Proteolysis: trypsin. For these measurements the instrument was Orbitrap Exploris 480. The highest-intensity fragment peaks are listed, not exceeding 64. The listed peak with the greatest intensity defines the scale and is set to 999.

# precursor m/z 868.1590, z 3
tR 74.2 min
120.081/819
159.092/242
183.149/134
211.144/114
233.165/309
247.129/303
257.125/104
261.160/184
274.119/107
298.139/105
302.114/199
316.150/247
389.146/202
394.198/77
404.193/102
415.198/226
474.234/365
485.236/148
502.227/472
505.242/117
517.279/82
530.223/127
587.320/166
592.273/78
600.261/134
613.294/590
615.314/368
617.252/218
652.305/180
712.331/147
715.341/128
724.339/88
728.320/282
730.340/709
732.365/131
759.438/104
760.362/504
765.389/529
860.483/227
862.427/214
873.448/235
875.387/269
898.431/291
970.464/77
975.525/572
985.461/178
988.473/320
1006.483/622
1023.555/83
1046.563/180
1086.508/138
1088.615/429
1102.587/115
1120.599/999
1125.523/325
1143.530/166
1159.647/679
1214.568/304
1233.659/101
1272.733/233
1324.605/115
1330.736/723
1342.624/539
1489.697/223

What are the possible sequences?
AESNHIIPILALPLPYTGVQNTIK 99%

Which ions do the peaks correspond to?
y7 759.438; y8 860.483; y9 1023.555; y10 1120.599; y12 1330.736; b6 652.305; b7 765.389; b9 975.525; b10 1088.615; b11 1159.647; b12 1272.733; y10-H2O 1102.587

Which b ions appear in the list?
b6, b7, b9, b10, b11 and b12.

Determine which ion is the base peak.
m/z: 1120.599 | Ion: y10 | Description: the last 10 residues (PYTGVQNTIK), charge 1+